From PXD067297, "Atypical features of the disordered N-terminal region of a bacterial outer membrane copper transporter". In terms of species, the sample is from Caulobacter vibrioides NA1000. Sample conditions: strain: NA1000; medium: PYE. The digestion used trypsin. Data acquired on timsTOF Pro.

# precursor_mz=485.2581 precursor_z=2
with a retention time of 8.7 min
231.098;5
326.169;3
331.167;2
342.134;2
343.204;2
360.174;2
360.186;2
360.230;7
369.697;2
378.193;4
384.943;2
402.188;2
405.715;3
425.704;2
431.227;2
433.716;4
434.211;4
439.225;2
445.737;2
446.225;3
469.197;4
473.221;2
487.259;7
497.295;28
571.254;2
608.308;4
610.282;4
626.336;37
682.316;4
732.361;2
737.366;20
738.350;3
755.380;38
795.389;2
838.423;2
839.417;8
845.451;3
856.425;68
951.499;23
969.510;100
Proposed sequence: LTEEHGKR
Confidence: near certain
Molecular formula: C40H68N14O14; Monoisotopic mass: 968.5039 Da; Precursor error: -2.4 ppm; Explained intensity: 78%; Bond coverage: 6 of 7; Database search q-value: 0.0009; Protein match: Low-affinity zinc transport protein (CCNA_00323, A0A0H3C3B1); Location: 32-39; Protein's organism: Caulobacter vibrioides; Precursor neutral mass: 968.502 Da; Cleavage: one end was not made by the enzyme
Ion assignments:
y3	360.230
y4	497.295
y5	626.336
y6	755.380
y6++	378.193
y7	856.425
b4	473.221
b5	610.282
b7	795.389
y3-NH3	343.204
y6-H2O	737.366
y6-NH3	738.350
y7-H2O	838.423
b3-H2O	326.169
parent	969.510
internal TE	231.098